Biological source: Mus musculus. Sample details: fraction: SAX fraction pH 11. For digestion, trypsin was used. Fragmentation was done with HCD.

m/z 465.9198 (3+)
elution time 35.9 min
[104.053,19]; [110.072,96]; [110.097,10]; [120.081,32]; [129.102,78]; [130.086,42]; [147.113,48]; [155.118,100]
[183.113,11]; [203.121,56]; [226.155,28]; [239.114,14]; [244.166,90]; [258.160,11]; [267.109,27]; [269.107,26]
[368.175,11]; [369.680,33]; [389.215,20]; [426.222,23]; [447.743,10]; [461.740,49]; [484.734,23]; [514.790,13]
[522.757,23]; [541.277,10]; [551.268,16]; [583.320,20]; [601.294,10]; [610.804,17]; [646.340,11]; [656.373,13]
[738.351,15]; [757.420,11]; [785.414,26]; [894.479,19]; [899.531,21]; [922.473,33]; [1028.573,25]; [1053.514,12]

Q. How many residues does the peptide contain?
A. Peptide length = 12 residues.

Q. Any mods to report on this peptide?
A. No, none.

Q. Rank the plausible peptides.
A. VMHETVRDLAPK
Chance of being right: 0.99

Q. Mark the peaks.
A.
m/z 147.113: y1+
m/z 244.166: y2+
m/z 899.531: y8+
m/z 1028.573: y9+
m/z 514.790: y9++
m/z 583.320: y10++
m/z 389.215: y10+++
m/z 368.175: b3+
m/z 484.734: b8++
m/z 541.277: b9++
m/z 129.102: y1-H2O+
m/z 130.086: y1-NH3+
m/z 226.155: y2-H2O+
m/z 203.121: a2+
m/z 239.114: int(HE-CO)
m/z 267.109: int(HE)
m/z 269.107: int(MH)
m/z 104.053: M immonium
m/z 110.072: H immonium